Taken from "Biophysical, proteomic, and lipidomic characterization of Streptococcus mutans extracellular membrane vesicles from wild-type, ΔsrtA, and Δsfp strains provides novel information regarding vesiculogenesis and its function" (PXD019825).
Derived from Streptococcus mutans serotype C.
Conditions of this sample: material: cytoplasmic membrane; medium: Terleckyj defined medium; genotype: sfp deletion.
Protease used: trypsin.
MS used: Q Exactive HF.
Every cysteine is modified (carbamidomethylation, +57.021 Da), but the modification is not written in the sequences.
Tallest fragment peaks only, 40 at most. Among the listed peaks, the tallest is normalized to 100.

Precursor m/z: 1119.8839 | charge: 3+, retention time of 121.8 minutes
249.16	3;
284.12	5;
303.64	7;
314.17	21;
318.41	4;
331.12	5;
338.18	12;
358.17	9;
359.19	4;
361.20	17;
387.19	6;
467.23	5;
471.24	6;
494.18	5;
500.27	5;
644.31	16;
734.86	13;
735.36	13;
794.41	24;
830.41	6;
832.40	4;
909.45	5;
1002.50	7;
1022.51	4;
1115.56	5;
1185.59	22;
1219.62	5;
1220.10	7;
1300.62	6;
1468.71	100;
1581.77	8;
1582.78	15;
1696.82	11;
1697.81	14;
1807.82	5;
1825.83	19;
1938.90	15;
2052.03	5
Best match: AEIYTNDLGTDILIEDIPADYLDQAKEYR
Conf.: almost certain, 99%
Other candidates: none found
Modifications: none; Elemental formula: C149H229N35O53; Monoisotopic mass: 3356.6300 Da; Precursor error: -0.0 ppm; Source protein: Elongation factor G (fusA, Q8DVV4); Protein positions: 183-211; Protein's organism: Streptococcus mutans; Precursor neutral mass: 3356.630 Da; Order not shown by the fragments: A1-I3, Y4-L8, G9-I12, P18-A19, Q24-K26, Y28-R29
Labelled peaks:
249.16	3 <unknown>;
284.12	5 <PAD internal>;
303.64	7 <unknown>;
314.17	21 <b3>;
318.41	4 <unknown>;
331.12	5 <TND internal>;
338.18	12 <y2>;
358.17	9 <unknown>;
359.19	4 <unknown>;
361.20	17 <unknown>;
387.19	6 <DLGT internal>;
467.23	5 <y3>;
471.24	6 <LIED internal>;
494.18	5 <unknown>;
500.27	5 <unknown>;
644.31	16 <unknown>;
734.86	13 <y12^2+>;
735.36	13 <y12^2+ isotope>;
794.41	24 <y6>;
830.41	6 <unknown>;
832.40	4 <unknown>;
909.45	5 <y7>;
1002.50	7 <unknown>;
1022.51	4 <y8>;
1115.56	5 <unknown>;
1185.59	22 <y9>;
1219.62	5 <y21^2+>;
1220.10	7 <unknown>;
1300.62	6 <y10>;
1468.71	100 <y12>;
1581.77	8 <y13>;
1582.78	15 <unknown>;
1696.82	11 <y14>;
1697.81	14 <unknown>;
1807.82	5 <y15-H2O>;
1825.83	19 <y15>;
1938.90	15 <unknown>;
2052.03	5 <y17>